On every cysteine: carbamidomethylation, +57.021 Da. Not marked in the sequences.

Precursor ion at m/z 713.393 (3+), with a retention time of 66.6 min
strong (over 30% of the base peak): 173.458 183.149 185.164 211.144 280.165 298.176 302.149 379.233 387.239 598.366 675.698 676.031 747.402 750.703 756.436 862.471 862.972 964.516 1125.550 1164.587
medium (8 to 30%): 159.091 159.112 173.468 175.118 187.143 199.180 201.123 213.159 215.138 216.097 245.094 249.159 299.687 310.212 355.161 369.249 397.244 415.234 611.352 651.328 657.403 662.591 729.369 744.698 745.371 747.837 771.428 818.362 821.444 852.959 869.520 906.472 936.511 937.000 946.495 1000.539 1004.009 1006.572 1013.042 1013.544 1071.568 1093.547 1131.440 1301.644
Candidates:
- LPGFPIVLHGASSVPQEYVK	90%
Modifications: none
Formula: C101H156N24O27
Monoisotopic mass: 2137.1572 Da
Share of listed intensity explained: 27%
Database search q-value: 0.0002
Fragment assignments: {"y7": 862.471, "y11": 1164.587, "y12": 1301.644, "y12^2+": 651.328, "y18^2+": 964.516, "y19^2+": 1013.042, "y19^3+": 675.698, "b2": 211.144, "b4": 415.234, "a2": 183.149, "a4": 387.239, "y19^3+ M+1": 676.031, "y19^2+ M+1": 1013.544}

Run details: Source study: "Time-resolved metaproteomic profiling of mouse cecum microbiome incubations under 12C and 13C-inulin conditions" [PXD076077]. Proteins were digested with trypsin. Instrument = Orbitrap Fusion; fragmentation = HCD.